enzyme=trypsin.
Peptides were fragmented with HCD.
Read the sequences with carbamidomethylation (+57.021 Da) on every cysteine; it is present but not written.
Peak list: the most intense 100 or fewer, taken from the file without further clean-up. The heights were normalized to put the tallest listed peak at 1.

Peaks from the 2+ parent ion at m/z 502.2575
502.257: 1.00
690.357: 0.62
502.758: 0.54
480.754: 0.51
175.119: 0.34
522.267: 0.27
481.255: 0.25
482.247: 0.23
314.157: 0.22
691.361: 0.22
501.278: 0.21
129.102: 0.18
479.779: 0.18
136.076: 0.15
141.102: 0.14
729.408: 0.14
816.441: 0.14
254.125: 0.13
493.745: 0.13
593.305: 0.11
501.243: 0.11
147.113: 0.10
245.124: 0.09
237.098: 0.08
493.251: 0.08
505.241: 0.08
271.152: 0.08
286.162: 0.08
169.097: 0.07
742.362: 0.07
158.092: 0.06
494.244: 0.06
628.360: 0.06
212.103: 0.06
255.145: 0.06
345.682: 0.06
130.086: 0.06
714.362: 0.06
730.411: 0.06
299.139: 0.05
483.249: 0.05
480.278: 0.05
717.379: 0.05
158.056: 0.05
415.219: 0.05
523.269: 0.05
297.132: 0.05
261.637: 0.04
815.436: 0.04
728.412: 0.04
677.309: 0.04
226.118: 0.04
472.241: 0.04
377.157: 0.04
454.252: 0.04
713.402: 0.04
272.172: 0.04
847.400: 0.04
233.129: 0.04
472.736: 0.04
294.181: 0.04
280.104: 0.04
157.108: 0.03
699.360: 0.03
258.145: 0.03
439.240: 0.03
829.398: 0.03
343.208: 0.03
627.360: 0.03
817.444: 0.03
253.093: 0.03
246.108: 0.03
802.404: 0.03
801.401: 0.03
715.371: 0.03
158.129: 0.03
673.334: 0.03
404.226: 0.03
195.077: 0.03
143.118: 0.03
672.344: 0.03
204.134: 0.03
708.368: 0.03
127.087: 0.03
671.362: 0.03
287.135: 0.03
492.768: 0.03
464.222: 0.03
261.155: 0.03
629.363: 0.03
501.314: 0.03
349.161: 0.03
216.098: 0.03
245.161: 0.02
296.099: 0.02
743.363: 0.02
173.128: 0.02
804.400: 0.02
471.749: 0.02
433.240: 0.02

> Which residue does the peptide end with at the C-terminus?
Arginine, symbol R.

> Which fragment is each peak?
175.119 [y1 +R], 522.267 [y4 +PYS], 261.637 [y4^2+], 593.305 [y5 +A], 690.357 [y6 +P], 345.682 [y6^2+], 158.056 [b1 +[Carbamyl]-N], 314.157 [b2 +R], 482.247 [b4 +PA], 742.362 [b6 +PY], 829.398 [b7 +S], 157.108 [y1-18], 158.092 [y1-17], 245.124 [y2-17], 505.241 [y4-17], 672.344 [y6-18], 673.334 [y6-17], 415.219 [y7-17^2+], 297.132 [b2-17], 286.162 [a2], 454.252 [a4], 801.401 [a7], 493.251 [precursor-18^2+], 493.745 [precursor-17^2+], 502.257 [precursor^2+], 141.102 [int PA-28], 169.097 [int PA], 136.076 [imm. Y], 483.249 [b4 isotope], 494.244 [precursor-17^2+ isotope], 502.758 [precursor^2+ isotope], 523.269 [y4 isotope], 691.361 [y6 isotope], 743.363 [b6 isotope], 802.404 [a7 isotope]

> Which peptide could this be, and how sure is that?
[Carbamyl]-NRPAPYSR [0.99]